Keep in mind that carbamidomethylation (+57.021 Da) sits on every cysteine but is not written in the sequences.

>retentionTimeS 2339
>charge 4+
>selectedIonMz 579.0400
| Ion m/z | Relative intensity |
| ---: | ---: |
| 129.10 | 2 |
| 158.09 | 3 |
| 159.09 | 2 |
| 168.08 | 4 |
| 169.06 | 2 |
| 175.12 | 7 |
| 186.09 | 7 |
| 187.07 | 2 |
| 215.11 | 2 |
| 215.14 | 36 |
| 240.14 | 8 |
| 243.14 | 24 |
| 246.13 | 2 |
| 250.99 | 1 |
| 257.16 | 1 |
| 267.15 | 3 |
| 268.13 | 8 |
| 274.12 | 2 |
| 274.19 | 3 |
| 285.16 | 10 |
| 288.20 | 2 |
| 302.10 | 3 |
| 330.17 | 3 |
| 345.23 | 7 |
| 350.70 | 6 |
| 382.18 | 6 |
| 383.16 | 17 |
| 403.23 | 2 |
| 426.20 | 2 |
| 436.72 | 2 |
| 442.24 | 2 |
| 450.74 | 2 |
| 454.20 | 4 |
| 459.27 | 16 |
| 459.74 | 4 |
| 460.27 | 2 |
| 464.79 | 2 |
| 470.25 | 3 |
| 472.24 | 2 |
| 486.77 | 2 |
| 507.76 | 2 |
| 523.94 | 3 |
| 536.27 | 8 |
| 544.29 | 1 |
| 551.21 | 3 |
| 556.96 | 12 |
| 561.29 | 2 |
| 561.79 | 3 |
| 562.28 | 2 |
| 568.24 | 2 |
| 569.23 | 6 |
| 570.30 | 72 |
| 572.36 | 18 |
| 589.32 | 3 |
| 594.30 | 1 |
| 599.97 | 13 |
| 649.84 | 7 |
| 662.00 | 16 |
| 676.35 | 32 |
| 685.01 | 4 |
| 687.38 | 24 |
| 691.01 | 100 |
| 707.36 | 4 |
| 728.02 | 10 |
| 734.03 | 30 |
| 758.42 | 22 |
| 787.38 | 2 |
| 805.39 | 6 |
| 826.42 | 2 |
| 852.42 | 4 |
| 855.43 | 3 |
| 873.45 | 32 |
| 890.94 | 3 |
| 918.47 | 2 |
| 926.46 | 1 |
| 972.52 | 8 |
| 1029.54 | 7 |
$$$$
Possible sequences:
- LESWEVRDGGLGAAGDRSAGPGR: 90%
Modified residues: none; Error: +2.2 ppm; Explained intensity: 44%; Protein's organism: Homo sapiens; Neutral mass: 2312.131 Da
Peak annotations: y1-NH3 at 158.09, immonium W at 159.09, y1 at 175.12, a2 at 215.14, b2 at 243.14, internal SW-CO at 246.13, internal SW at 274.12, internal GGLG at 285.16, b3 at 330.17, y7(2+) at 350.70, y9(2+) at 436.72, b7(2+) at 450.74, y10(2+) at 472.24, y11(2+) at 507.76, y17(3+) at 523.94, y12(2+) at 536.27, y6 at 544.29, y18(3+) at 556.96, y19(3+) at 599.97, y15(2+) at 649.84, y20(3+) at 662.00, y21(3+) at 691.01, y16(2+) at 707.36, y22(3+) at 734.03, y18-NH3(2+) at 826.42, y19-NH3(2+) at 890.94, y10-NH3 at 926.46

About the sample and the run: The sample analysed here came from Homo sapiens. Protease used: trypsin. Fragment ions were generated by HCD.